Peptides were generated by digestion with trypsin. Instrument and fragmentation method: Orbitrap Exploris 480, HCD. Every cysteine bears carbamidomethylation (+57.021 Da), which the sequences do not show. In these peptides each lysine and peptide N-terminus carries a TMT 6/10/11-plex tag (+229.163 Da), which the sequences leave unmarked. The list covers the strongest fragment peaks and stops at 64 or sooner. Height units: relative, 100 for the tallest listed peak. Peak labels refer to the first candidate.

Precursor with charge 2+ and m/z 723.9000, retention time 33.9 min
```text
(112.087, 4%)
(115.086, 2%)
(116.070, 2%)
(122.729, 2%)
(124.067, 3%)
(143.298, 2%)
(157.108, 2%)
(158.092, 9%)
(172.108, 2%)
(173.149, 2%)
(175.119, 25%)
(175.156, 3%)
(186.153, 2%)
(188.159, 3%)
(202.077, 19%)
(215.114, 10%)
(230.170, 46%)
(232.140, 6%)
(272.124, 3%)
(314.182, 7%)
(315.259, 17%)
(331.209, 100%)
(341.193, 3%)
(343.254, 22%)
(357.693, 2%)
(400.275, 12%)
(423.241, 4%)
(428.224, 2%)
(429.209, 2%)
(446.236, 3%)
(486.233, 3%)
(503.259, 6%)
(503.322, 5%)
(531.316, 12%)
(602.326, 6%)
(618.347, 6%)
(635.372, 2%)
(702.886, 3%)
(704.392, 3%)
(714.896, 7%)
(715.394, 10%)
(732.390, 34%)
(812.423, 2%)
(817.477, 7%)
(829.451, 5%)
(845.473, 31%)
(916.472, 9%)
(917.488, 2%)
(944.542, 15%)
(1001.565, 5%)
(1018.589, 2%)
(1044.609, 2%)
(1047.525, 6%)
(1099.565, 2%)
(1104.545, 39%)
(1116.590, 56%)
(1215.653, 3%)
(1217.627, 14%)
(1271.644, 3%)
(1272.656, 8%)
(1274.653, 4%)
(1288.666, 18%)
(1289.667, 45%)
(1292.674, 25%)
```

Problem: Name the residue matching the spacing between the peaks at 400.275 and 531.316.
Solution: The interval measures 131.041 and matches methionine (M), residue mass 131.040.

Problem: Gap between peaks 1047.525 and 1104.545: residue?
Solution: The distance between the peaks is 57.020, which fits the residue mass of glycine (G), 57.021.

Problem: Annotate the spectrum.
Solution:
175.119	y1 +R
232.140	y2 +G
331.209	y3 +V
446.236	y4 +D
503.259	y5 +G
602.326	y6 +V
829.451	y8 +NL
1047.525	y10 +MS
1104.545	y11 +G
343.254	b1 +L
400.275	b2 +G
531.316	b3 +M
618.347	b4 +S
732.390	b5 +N
845.473	b6 +L
944.542	b7 +V
1001.565	b8 +G
1116.590	b9 +D
1215.653	b10 +V
157.108	y1-H2O
158.092	y1-NH3
215.114	y2-NH3
314.182	y3-NH3
428.224	y4-H2O
429.209	y4-NH3
486.233	y5-NH3
812.423	y8-NH3
1099.565	b9-NH3
315.259	a1
503.322	a3
704.392	a5
817.477	a6
714.896	precursor-H2O²⁺
272.124	internal VGD
112.087	Imm-R-NH3
230.170	intact tag
715.394	precursor-H2O²⁺+i

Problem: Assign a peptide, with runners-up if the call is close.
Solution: LGMSNLVGDVGR (99%)

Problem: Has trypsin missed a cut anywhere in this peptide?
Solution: It has none.

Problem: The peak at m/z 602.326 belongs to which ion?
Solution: That's y6 at m/z 602.326, in other words the last 6 residues (VGDVGR), charge 1+.

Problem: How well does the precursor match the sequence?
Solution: From the calculated m/z, 723.9004, an error of -0.6 ppm follows.

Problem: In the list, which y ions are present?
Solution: y1, y2, y3, y4, y5, y6, y8, y10 and y11.